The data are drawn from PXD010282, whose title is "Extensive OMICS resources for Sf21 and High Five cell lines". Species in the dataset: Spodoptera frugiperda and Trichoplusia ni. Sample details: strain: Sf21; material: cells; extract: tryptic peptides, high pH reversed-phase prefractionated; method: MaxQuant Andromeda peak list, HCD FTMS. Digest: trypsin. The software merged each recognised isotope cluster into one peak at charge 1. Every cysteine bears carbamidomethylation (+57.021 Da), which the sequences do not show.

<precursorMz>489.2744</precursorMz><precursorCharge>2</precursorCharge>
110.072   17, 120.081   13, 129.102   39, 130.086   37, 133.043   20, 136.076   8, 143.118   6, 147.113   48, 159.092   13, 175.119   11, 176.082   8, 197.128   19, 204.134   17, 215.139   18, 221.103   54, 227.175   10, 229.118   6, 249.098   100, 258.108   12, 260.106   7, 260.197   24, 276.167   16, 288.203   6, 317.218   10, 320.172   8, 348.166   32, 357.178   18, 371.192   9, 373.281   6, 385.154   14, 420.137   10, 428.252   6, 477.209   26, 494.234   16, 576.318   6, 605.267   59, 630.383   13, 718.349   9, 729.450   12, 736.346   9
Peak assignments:
110.072	H immonium
129.102	y1-H2O
130.086	y1-NH3
147.113	y1
221.103	a2
227.175	int IL
229.118	int VE
249.098	b2
258.108	int EQ
260.197	y2
320.172	a3
348.166	b3
357.178	int VEQ
371.192	int EQI
373.281	y3
477.209	b4
494.234	int HVEQ
605.267	b5
630.383	y5
718.349	b6
729.450	y6
Interpretation: [Gln->pyro-Glu]-QHVEQILK (0.99)
PTMs: cyclisation to pyroglutamate on the N-terminus; Chemical formula: C44H72N12O13; Mass error: +0.1 ppm; Bond coverage: 6 of 7; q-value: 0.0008; Order taken from the database: Q1-H2